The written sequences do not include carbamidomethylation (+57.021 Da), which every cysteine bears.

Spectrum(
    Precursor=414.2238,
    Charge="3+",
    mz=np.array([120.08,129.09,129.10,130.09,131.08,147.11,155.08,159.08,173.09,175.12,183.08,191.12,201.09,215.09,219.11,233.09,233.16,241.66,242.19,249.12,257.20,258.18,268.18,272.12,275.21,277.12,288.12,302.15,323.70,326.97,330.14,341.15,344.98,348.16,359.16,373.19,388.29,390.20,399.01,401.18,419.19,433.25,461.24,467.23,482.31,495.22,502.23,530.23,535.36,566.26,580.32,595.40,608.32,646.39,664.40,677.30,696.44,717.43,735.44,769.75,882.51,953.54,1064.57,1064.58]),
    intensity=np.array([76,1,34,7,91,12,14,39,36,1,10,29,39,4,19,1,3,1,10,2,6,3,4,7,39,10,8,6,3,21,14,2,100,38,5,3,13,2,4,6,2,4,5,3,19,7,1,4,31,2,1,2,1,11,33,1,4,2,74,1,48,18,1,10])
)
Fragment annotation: y1 +K (147.11), y2 +K (275.21), y3 +I (388.29), y4 +F (535.36), y4++ (268.18), y5 +E (664.40), y6 +A (735.44), y7 +F (882.51), y8 +A (953.54), b2 +SA (159.08), b3 +E (288.12), b4 +A (359.16), y1-H2O (129.10), y1-NH3 (130.09), y2-H2O (257.20), y2-NH3 (258.18), y5-H2O (646.39), y5-H2O++ (323.70), y6-H2O (717.43), y7-NH3++ (433.25), y9-H2O (1064.58), b4-H2O (341.15), a2 (131.08), int(AE-CO) (173.09), int(AE-H2O) (183.08), int(AF-CO) (191.12), int(AE) (201.09), int(AF) (219.11), int(IK) (242.19), int(EF-CO) (249.12), int(AEA) (272.12), int(EF) (277.12), int(EAF-H2O) (330.14), int(EAF) (348.16), int(EFI) (390.20), int(AEAF) (419.19), int(AEFI) (461.24), int(FAEF) (495.22), imm. F (120.08)
Best candidate: SAEAFAEFIKK
Confidence: secure, 99%
Mods: none
Error: -0.3 ppm
Backbone bonds with an ion: 9 of 10
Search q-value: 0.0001
Protein: Endoplasmic reticulum resident protein 44 isoform X2 (LOC113504396, A0A7E5WP10)
Position in protein: 228-238
Precursor neutral mass: 1239.650 Da

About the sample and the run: Species in the dataset: Spodoptera frugiperda and Trichoplusia ni. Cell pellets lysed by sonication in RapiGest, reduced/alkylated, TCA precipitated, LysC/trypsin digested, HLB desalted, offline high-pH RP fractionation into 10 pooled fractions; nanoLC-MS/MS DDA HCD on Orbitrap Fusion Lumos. Recorded for this sample: strain: High Five; material: cells; extract: tryptic peptides, high pH reversed-phase prefractionated; method: MaxQuant Andromeda peak list, HCD FTMS. The protease used was trypsin. The peak lists were processed by MaxQuant, which moves fragments of known charge to their 1+ m/z.